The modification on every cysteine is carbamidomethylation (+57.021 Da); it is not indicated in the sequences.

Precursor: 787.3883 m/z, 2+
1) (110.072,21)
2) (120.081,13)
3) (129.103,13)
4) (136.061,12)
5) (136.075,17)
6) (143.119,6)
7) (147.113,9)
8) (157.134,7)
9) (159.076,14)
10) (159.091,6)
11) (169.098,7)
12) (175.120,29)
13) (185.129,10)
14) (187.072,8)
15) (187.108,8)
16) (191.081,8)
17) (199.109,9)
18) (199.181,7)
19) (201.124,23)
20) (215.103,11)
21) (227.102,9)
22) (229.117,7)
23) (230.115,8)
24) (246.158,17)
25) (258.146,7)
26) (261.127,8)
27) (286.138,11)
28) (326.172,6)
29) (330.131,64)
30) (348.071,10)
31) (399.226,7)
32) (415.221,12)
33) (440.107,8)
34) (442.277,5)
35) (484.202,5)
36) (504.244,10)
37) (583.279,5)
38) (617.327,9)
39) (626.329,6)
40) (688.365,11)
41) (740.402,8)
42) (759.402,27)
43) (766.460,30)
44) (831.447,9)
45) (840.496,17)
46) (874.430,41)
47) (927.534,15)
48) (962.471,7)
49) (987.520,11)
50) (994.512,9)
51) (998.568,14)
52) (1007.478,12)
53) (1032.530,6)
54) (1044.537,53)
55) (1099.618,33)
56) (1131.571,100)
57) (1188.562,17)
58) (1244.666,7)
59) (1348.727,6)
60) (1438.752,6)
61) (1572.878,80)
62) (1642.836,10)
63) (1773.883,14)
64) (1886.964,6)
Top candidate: VDDISGLDAAIEEAR - confident, 99%
Calculated monoisotopic mass: 1572.7631 Da; Precursor error: -0.7 ppm; Backbone bonds with an ion: 12 of 14; From protein: D-alanine--D-alanine ligase (ddl, A0ABY3YZ19); Protein positions: 219-233; Organism: Streptomyces rimosus; Order not shown by the fragments: V1-D2
Peak annotations: 1131.571 (y11) | 330.131 (b3) | 1044.537 (y10) | 874.430 (y8) | 175.120 (y1) | 759.402 (y7) | 246.158 (y2) | 688.365 (y6) | 987.520 (y9) | 215.103 (b2) | 504.244 (y4) | 617.327 (y5) | 187.108 (a2) | 258.146 (ISG internal)

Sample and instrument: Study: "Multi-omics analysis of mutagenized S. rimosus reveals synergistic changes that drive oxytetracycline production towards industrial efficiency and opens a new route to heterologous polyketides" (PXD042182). Species sampled: Streptomyces rimosus subsp. rimosus. Sample conditions: material: cells. Protein cleavage by trypsin. These spectra were measured on Q Exactive HF. Peaks come from MaxQuant's processed lists, in which most multiply charged fragments are given as 1+.